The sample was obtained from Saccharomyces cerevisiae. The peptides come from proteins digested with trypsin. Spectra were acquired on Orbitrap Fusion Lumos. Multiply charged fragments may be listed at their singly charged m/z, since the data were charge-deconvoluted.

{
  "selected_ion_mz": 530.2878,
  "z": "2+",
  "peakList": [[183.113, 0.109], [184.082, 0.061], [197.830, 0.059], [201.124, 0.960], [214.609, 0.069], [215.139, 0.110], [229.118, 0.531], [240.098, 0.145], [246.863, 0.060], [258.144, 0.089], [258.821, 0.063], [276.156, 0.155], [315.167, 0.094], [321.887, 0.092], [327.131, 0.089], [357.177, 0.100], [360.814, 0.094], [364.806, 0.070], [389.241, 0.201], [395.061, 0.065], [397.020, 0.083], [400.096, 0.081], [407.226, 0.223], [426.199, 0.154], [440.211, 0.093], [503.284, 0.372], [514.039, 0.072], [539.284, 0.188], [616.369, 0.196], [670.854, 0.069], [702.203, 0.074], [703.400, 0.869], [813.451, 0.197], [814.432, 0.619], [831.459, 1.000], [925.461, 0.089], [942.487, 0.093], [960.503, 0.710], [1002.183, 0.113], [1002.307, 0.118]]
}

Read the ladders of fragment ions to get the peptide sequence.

The neutral mass calculated from the precursor m/z 530.2878 and charge 2+ is 1058.561 Da.

y ions: C-terminus first, starting mass water plus a proton (19.018):
y2 276.156: +257.138 = a gap (could be E + K, or R + T, in either order)
y3 389.241: +113.085 = L/I
y4 503.284: +114.043 = N
y5 616.369: +113.085 = L/I
y6 703.400: +87.031 = S
y7 831.459: +128.059 = Q
y8 960.503: +129.044 = E
How far from the last y ion to MH+? 99.07 = V

b fragments, read from the N-terminus, starting with one proton (1.007):
b2 229.118: +228.111 = a gap (could be D + L/I, or E + V, or M + P, in either order)
b3 357.177: +128.059 = Q

From these steps alone: VEQSLNL<gap 257.138>. Mass does not tell L from I, so L stands for either.

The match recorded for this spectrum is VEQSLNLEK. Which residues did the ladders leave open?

257.138 = EK (calculated 257.138)
The whole peptide comes to 1058.561 Da, against 1058.561 measured.

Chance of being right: 0.99
Annotated peaks: a2 = 201.124 | b2 = 229.118 | y2-H2O = 258.144 | y2 = 276.156 | SLN internal = 315.167 | b3 = 357.177 | y3 = 389.241 | y7-H2O²⁺ = 407.226 | b4-H2O = 426.199 | y4 = 503.284 | b5-H2O = 539.284 | y5 = 616.369 | y6 = 703.400 | y7-H2O = 813.451 | y7-NH3 = 814.432 | y7 = 831.459 | y8-H2O = 942.487 | y8 = 960.503